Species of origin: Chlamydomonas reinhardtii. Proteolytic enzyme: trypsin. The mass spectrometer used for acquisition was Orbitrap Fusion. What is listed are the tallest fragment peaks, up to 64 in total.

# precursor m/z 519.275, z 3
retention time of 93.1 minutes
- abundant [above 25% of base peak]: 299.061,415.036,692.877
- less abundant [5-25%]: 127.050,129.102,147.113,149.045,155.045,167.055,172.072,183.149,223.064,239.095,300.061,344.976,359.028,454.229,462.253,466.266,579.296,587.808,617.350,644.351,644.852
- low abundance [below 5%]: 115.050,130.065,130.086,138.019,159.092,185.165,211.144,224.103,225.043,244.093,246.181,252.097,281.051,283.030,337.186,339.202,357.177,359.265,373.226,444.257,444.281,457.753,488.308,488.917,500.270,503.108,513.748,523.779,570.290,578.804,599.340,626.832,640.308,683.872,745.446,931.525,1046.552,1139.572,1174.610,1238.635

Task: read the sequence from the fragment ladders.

The neutral mass is 1554.803 Da for the 3+ precursor at m/z 519.275.

Reading from the C-terminal end, the y series starts at water plus a proton (19.018):
y1 147.113: +128.095 = K
y2 246.181: +99.068 = V
y3 359.265: +113.084 = L/I
y4 488.308: +129.043 = E
y5 617.350: +129.042 = E
y6 745.446: +128.096 = K
y7 931.525: +186.079 = W
y8 1046.552: +115.027 = D
y9 1174.610: +128.058 = Q
Delta (MH+ - last y): 381.20 = an open gap

Result: [381.20]QDWKEELVK, incomplete where a mass is shown. Any L could be I.

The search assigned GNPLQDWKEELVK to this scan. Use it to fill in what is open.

381.20: GNPL, 381.201 by calculation
Calculated mass 1554.804 Da; observed 1554.803 Da.

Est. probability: 99%
Fragment assignments: y1-18 at 129.102, y1-17 at 130.086, y1 at 147.113, b2-17 at 155.045, Imm-W at 159.092, b2 at 172.072, y2 at 246.181, b3-17 at 252.097, int(PLQ) at 339.202, int(LQD) at 357.177, y3 at 359.265, y6(2+) at 373.226, int(PLQD) at 454.229, y7-17(2+) at 457.753, y11(3+) at 462.253, y7(2+) at 466.266, y4 at 488.308, y12(3+) at 500.270, y8(2+) at 523.779, y9-18(2+) at 578.804, y9-17(2+) at 579.296, y9(2+) at 587.808, y5-18 at 599.340, y5 at 617.350, int(PLQDW) at 640.308, y10(2+) at 644.351, y10(2+) M+1 at 644.852, y11-18(2+) at 683.872, y11(2+) at 692.877, y6 at 745.446, y7 at 931.525, y8 at 1046.552, y9 at 1174.610